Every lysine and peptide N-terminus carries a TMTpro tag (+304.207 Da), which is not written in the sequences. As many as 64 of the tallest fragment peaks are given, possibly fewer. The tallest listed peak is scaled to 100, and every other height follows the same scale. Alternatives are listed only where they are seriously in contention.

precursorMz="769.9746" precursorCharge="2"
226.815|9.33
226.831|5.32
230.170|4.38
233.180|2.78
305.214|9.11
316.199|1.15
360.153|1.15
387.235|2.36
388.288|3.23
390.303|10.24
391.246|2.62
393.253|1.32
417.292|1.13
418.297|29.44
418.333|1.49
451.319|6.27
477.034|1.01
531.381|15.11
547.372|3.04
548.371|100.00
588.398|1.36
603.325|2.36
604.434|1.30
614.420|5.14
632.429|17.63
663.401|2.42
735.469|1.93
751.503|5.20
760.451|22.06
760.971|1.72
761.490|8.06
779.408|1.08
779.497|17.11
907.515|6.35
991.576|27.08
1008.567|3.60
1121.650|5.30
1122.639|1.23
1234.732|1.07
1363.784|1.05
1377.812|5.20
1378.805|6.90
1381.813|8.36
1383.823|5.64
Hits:
* ILTFPDPK: secure
Share of listed intensity explained: 80%
Bonds covered: 7 of 7
Protein match: Peptide deformylase (def, Q6MJL6)
Residues: 5-12
Protein's organism: Bdellovibrio bacteriovorus
Precursor neutral mass: 1537.935 Da
Peak identities: 305.214 tag ion, 360.153 internal FPD, 390.303 a1, 418.297 b1, 451.319 y1, 531.381 b2, 548.371 y2, 604.434 a3, 614.420 b3-H2O, 632.429 b3, 663.401 y3, 751.503 a4, 760.451 y4, 760.971 p-H2O^2+, 761.490 b4-H2O, 779.497 b4, 907.515 y5, 991.576 b6, 1008.567 y6, 1121.650 y7

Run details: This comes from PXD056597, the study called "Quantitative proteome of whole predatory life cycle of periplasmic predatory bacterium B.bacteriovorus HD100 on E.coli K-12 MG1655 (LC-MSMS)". The sample was taken from Bdellovibrio bacteriovorus HD100. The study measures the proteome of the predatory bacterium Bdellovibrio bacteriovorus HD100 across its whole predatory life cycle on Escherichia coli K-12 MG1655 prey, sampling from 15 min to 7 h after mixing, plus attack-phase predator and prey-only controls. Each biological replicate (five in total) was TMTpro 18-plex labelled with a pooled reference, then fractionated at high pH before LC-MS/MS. Recorded for this sample: strain: HD100 and K-12 MG1655; material: cell pellet; genotype: wild type; medium: Ca/HEPES buffer. The enzyme used for digestion was trypsin. Acquired on Orbitrap Fusion Lumos.